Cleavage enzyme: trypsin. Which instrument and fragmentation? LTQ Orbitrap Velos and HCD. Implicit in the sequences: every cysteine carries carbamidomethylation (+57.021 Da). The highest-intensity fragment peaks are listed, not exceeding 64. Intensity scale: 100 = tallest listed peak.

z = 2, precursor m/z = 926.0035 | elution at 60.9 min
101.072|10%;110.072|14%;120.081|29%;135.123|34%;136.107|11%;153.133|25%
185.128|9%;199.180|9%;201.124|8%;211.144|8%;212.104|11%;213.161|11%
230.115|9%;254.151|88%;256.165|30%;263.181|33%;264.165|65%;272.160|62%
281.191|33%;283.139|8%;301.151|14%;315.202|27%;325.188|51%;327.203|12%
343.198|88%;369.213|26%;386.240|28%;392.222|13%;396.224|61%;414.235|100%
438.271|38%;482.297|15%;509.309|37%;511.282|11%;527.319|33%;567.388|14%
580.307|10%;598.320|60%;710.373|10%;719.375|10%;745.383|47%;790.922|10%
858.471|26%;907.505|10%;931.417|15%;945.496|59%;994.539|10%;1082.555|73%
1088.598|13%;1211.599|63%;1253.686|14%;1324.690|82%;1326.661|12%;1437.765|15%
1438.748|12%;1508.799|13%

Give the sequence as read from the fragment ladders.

The precursor at m/z 926.0035 with charge 2+ has a neutral mass of 1849.992 Da.

Series: y; read from: C-terminus; start: water plus a proton (19.018):
y1 153.133: +134.115 = K(+6.02)
y2 281.191: +128.058 = Q
y4 511.282: +230.091 = a gap, perhaps E + T, or M + V
y5 598.320: +87.038 = S
y6 745.383: +147.063 = F
y7 858.471: +113.088 = L/I
y8 945.496: +87.025 = S
y9 1082.555: +137.059 = H
y10 1211.599: +129.044 = E
y11 1324.690: +113.091 = L/I
y12 1437.765: +113.075 = L/I
y13 1508.799: +71.034 = A
The gap from the last y ion to the whole peptide (MH+) is 342.20, which corresponds to an open gap

b ions read from the N-terminal end; the starting point is a proton (1.007):
b 272.160: +271.153 = an open gap
b 343.198: +71.038 = A
b 414.235: +71.037 = A
b 527.319: +113.084 = L/I
b 1253.686: +726.367 = an open gap

Putting the steps together: {271.153}AALLEHSLFS{230.091}QK[+6.0201]. This is not a full sequence. Each L may be isoleucine.

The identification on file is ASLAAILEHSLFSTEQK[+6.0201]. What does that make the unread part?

The gap of 271.153 is ASL, calculated 271.153.
The gap of 230.091 is TE, calculated 230.090.
Peptide mass: 1849.988 Da (calculated).

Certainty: 0.99
Marked peaks:
101.072 → Q immonium
110.072 → H immonium
120.081 → F immonium
135.123 → y1-H2O
136.107 → y1-NH3
153.133 → y1
185.128 → int LA
201.124 → int SL
254.151 → b3-H2O
256.165 → int LAA
263.181 → y2-H2O
264.165 → y2-NH3
272.160 → b3
281.191 → y2
315.202 → a4
325.188 → b4-H2O
343.198 → b4
386.240 → a5
392.222 → y3-H2O
396.224 → b5-H2O
414.235 → b5
509.309 → b6-H2O
511.282 → y4
527.319 → b6
580.307 → y5-H2O
598.320 → y5
745.383 → y6
858.471 → y7
945.496 → y8
1082.555 → y9
1088.598 → b11-H2O
1211.599 → y10
1253.686 → b12
1324.690 → y11
1437.765 → y12
1508.799 → y13